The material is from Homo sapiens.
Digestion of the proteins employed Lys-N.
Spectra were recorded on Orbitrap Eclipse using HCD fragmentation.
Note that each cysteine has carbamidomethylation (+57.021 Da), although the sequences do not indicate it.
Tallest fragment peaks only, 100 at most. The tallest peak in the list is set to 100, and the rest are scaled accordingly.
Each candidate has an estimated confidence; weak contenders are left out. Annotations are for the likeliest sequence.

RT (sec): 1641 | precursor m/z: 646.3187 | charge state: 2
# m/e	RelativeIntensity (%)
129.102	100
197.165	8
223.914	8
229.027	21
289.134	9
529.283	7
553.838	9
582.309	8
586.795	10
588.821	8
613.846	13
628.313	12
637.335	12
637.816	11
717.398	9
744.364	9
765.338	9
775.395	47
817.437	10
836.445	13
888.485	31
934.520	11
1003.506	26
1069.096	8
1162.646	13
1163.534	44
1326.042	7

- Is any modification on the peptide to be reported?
  No, nothing to report.

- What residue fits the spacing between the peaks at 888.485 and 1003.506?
  The two peaks differ by 115.021; this matches aspartate (D), residue mass 115.027.

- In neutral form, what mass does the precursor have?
  1290.623 Da, from (m/z − 1.00728) × 2.

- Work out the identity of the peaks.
  289.134 = b2, 529.283 = b9^2+, 586.795 = b10^2+, 637.816 = precursor-NH3^2+, 775.395 = y7, 888.485 = y8, 1003.506 = y9, 1163.534 = y10

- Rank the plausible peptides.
  KCDLPSRTVDT
Reliability: confident